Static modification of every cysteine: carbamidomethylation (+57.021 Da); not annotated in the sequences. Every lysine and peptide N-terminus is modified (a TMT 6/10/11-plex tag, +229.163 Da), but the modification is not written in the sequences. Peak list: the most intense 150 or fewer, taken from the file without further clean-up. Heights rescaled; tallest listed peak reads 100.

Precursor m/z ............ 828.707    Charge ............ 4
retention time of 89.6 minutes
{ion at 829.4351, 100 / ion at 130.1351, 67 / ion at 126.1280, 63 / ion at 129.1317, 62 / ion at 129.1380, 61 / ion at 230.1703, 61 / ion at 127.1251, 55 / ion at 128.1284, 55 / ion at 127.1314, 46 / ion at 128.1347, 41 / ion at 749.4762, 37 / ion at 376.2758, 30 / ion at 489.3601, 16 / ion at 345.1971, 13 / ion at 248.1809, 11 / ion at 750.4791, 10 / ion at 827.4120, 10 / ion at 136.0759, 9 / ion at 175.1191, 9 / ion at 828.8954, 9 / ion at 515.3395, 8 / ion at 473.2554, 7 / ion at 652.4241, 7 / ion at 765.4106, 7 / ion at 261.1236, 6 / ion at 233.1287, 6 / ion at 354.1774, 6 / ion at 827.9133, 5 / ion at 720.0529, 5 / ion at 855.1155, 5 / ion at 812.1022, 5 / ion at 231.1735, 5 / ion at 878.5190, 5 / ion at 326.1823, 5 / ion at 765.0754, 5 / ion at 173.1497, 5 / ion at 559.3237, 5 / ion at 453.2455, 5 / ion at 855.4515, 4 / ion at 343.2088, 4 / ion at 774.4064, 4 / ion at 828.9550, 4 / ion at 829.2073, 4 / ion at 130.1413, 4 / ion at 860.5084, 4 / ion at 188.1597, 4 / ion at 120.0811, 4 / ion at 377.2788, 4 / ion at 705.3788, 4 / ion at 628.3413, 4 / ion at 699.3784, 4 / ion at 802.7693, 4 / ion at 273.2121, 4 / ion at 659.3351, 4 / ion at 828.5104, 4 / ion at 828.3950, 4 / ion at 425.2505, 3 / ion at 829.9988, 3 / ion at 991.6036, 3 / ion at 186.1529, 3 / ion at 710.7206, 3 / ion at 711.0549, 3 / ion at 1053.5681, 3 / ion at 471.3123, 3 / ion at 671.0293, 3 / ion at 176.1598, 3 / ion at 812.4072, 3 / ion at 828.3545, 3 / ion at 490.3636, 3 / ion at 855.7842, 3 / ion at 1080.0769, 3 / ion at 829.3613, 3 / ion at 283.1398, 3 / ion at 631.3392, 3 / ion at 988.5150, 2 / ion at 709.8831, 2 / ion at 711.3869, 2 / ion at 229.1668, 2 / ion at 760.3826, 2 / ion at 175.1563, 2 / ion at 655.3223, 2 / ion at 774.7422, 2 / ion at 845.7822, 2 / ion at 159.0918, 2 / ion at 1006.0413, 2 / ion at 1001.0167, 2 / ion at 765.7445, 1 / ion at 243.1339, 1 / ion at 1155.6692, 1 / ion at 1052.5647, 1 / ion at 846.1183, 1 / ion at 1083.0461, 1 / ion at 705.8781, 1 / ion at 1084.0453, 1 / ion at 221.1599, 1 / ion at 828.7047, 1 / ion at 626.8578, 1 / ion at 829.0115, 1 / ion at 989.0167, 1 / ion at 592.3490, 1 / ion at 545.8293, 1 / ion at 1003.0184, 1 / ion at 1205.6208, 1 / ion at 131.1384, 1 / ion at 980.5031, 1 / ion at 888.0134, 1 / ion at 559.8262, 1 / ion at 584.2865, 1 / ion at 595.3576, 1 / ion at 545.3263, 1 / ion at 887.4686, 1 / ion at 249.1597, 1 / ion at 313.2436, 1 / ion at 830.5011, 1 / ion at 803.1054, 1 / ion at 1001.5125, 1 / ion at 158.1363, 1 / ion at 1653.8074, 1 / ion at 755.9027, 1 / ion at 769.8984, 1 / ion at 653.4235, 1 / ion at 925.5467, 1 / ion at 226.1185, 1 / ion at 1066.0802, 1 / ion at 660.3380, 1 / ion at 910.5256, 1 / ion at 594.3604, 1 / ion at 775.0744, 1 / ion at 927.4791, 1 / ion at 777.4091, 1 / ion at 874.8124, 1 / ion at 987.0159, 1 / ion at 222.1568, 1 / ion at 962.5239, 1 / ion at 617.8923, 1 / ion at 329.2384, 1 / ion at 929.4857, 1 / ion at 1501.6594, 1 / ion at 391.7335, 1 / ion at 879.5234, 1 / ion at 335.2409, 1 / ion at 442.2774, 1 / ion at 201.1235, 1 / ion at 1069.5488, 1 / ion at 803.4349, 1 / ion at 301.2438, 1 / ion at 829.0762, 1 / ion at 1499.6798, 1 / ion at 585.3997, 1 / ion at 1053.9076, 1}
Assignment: DQWTKYEEDKFYLEPYLK
Confidence in the match: confident
Modifications: only the fixed ones
Theoretical neutral mass: 3310.7937 Da
Bond coverage: 16 of 17
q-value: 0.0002
Source protein: Cytochrome b-c1 complex subunit 7 (Uqcrb, Q9D855)
Residues: 79-96
Organism: Mus musculus
Observed mass: 3310.799 Da
Labelled peaks: 120.0811 -> imm(F); 126.1280 -> reporter; 127.1251 -> reporter; 127.1314 -> reporter; 128.1284 -> reporter; 128.1347 -> reporter; 129.1317 -> reporter; 129.1380 -> reporter; 130.1351 -> reporter; 130.1413 -> reporter; 131.1384 -> reporter; 136.0759 -> imm(Y); 159.0918 -> imm(W); 230.1703 -> cleaved tag; 231.1735 -> cleaved tag 13C; 233.1287 -> internal PY-CO; 243.1339 -> internal LE; 261.1236 -> internal PY; 345.1971 -> b(1); 376.2758 -> y(1); 377.2788 -> y(1) 13C; 473.2554 -> b(2); 489.3601 -> y(2); 490.3636 -> y(2) 13C; 559.3237 -> b(5)²⁺; 559.8262 -> b(5)²⁺ 13C; 631.3392 -> a(3); 652.4241 -> y(3); 653.4235 -> y(3) 13C; 659.3351 -> b(3); 660.3380 -> b(3) 13C; 671.0293 -> b(10)³⁺; 705.3788 -> b(7)²⁺; 705.8781 -> b(7)²⁺ 13C; 720.0529 -> b(11)³⁺; 749.4762 -> y(4); 750.4791 -> y(4) 13C; 760.3826 -> b(4); 769.8984 -> b(8)²⁺; 774.4064 -> b(12)³⁺; 774.7422 -> b(12)³⁺ 13C; 775.0744 -> b(12)³⁺ 13C2; 812.1022 -> b(13)³⁺; 828.7047 -> prec⁴⁺; 828.9550 -> prec⁴⁺ 13C; 829.2073 -> prec⁴⁺ 13C2; 855.1155 -> b(14)³⁺; 855.4515 -> b(14)³⁺ 13C; 855.7842 -> b(14)³⁺ 13C2; 860.5084 -> y(5)-H2O; 878.5190 -> y(5); 879.5234 -> y(5) 13C; 887.4686 -> b(15)³⁺; 991.6036 -> y(6); 1006.0413 -> b(10)²⁺; 1653.8074 -> b(9)

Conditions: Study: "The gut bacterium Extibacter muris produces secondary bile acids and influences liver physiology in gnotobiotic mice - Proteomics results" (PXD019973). Taxon: Mus musculus. Sample details: material: liver. The protease used was trypsin. Data were collected on Q Exactive HF.